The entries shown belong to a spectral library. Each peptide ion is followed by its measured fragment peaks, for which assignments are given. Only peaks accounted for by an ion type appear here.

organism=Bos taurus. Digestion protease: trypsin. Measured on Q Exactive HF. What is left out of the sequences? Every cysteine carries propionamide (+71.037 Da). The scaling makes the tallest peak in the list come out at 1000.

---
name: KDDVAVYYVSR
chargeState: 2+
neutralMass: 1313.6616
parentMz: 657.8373
mz_values: [175.119, 244.128, 687.343, 786.413, 857.445, 956.517, 1071.529, 1186.576]
intensity_values: [654, 434, 644, 534, 1000, 518, 368, 930]
ion: ["y1", "b2", "y5", "y6", "y7", "y8", "y9", "y10"]
Match confidence: 99%

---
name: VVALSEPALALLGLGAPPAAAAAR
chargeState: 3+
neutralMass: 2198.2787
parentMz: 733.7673
mz_values: [157.134, 169.098, 171.113, 171.149, 175.119, 185.128, 199.144, 228.134, 270.181, 282.181, 284.198, 314.182, 353.219, 355.273, 362.709, 383.266, 466.304, 530.302, 579.385, 581.326, 599.341, 627.358, 707.381, 724.409, 795.447, 852.468, 880.522, 933.546, 948.525, 951.552, 965.554, 1022.574, 1064.633, 1135.664]
intensity_values: [31, 27, 57, 189, 45, 29, 222, 35, 210, 32, 42, 74, 61, 42, 316, 52, 54, 31, 27, 29, 37, 127, 58, 1000, 213, 677, 41, 59, 28, 151, 113, 347, 62, 61]
ion: ["AL-CO internal", "PA internal", "VA internal", "a2", "y1", "AL internal", "b2", "GLG internal", "b3", "PAL internal", "VAL internal", "y7^2", "PALA internal", "a4", "y8^2", "b4", "PALAL internal", "y6", "PALALL internal", "b6-H2O", "b6", "y7", "y8-NH3", "y8", "y9", "y10", "b9", "b10-H2O", "y11-NH3", "b10", "y11", "y12", "b11", "y13"]
Match confidence: 99%